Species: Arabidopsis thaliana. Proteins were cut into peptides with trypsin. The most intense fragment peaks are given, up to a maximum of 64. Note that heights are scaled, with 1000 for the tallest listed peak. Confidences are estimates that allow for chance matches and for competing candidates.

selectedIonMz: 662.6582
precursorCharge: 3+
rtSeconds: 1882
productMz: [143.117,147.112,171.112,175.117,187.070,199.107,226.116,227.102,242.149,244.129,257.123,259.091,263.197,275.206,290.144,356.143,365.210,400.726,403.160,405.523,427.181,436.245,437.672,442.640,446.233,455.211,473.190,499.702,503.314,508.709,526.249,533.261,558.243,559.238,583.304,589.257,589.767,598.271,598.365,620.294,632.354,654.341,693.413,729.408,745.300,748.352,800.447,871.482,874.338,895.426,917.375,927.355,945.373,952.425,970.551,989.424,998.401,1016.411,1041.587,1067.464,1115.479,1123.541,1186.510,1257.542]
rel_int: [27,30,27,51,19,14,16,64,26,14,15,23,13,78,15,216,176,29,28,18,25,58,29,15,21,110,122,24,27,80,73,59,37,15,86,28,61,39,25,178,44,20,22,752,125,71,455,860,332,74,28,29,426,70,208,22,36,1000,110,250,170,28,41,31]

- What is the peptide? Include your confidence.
  KDGEEGEEAAVAAPEEVKK
ID confidence: very strong

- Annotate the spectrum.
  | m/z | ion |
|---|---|
| 147.112 | y1 |
| 275.206 | y2 |
| 503.314 | y4 |
| 632.354 | y5 |
| 729.408 | y6 |
| 365.210 | y6++ |
| 800.447 | y7 |
| 400.726 | y7++ |
| 871.482 | y8 |
| 436.245 | y8++ |
| 970.551 | y9 |
| 1041.587 | y10 |
| 244.129 | b2 |
| 745.300 | b7 |
| 874.338 | b8 |
| 437.672 | b8++ |
| 945.373 | b9 |
| 473.190 | b9++ |
| 1016.411 | b10 |
| 508.709 | b10++ |
| 1115.479 | b11 |
| 558.243 | b11++ |
| 1186.510 | b12 |
| 1257.542 | b13 |
| 226.116 | b2-H2O |
| 227.102 | b2-NH3 |
| 927.355 | b9-H2O |
| 998.401 | b10-H2O |
| 499.702 | b10-H2O++ |
| 917.375 | a9 |
| 143.117 | int(AV-CO) |
| 171.112 | int(AV) |
| 187.070 | int(GE) |
| 242.149 | int(AAV) |
| 259.091 | int(EE) |
| 356.143 | int(PEE) |
| 427.181 | int(APEE) |
| 455.211 | int(PEEV) |
| 583.304 | int(PEEVK) |

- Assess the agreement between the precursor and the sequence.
  With a calculated m/z of 662.6603, the error comes to -3.1 ppm.

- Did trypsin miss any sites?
  2 missed: after K1 and K18.

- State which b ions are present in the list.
  b2, b7, b8, b9, b10, b11, b12 and b13.